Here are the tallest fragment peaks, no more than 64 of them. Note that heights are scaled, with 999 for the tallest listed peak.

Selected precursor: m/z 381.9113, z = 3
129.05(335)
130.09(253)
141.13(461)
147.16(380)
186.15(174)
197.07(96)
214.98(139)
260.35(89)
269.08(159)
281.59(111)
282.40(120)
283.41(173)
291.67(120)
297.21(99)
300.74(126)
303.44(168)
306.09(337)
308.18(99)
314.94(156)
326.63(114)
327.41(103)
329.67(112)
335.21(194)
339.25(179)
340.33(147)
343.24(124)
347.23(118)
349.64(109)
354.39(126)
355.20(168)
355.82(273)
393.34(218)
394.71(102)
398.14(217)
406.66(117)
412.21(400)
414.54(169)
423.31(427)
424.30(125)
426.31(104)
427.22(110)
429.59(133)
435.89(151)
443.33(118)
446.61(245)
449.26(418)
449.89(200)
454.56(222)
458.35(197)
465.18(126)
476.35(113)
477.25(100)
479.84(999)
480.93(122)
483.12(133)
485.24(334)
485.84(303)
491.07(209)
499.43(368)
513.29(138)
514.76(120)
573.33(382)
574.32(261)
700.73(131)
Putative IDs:
1. [Carbamidomethyl]-KLGSKDVVIK - 85%
PTMs: carbamidomethylation on the N-terminus
Formula: C51H94N14O15
Precursor mass error: +8.5 ppm
Explained intensity: 30%
Bonds covered: 8 of 9
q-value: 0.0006
Neutral mass: 1142.712 Da
Fragment annotation:
129.05(335) y1-H2O
130.09(253) n/a
141.13(461) n/a
147.16(380) y1
186.15(174) b1
197.07(96) n/a
214.98(139) n/a
260.35(89) y2
269.08(159) n/a
281.59(111) n/a
282.40(120) n/a
283.41(173) n/a
291.67(120) n/a
297.21(99) n/a
300.74(126) n/a
303.44(168) n/a
306.09(337) n/a
308.18(99) n/a
314.94(156) n/a
326.63(114) n/a
327.41(103) n/a
329.67(112) n/a
335.21(194) n/a
339.25(179) b3-NH3
340.33(147) n/a
343.24(124) n/a
347.23(118) n/a
349.64(109) n/a
354.39(126) n/a
355.20(168) n/a
355.82(273) n/a
393.34(218) b7(2+)
394.71(102) y7(2+)
398.14(217) n/a
406.66(117) n/a
412.21(400) n/a
414.54(169) n/a
423.31(427) y8(2+)
424.30(125) n/a
426.31(104) n/a
427.22(110) n/a
429.59(133) n/a
435.89(151) n/a
443.33(118) n/a
446.61(245) n/a
449.26(418) n/a
449.89(200) n/a
454.56(222) n/a
458.35(197) y4
465.18(126) n/a
476.35(113) n/a
477.25(100) n/a
479.84(999) y9(2+)
480.93(122) n/a
483.12(133) n/a
485.24(334) n/a
485.84(303) n/a
491.07(209) n/a
499.43(368) b9(2+)
513.29(138) n/a
514.76(120) n/a
573.33(382) y5
574.32(261) n/a
700.73(131) n/a

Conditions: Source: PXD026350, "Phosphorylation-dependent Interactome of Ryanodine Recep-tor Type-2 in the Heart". Taxon: Mus musculus. The sample: material: heart ventricle lysate. The protein sample was treated with trypsin for digestion. Spectra were acquired by CID fragmentation; the instrument was LTQ Orbitrap Discovery. Expect fragment mass errors of up to 0.5 m/z.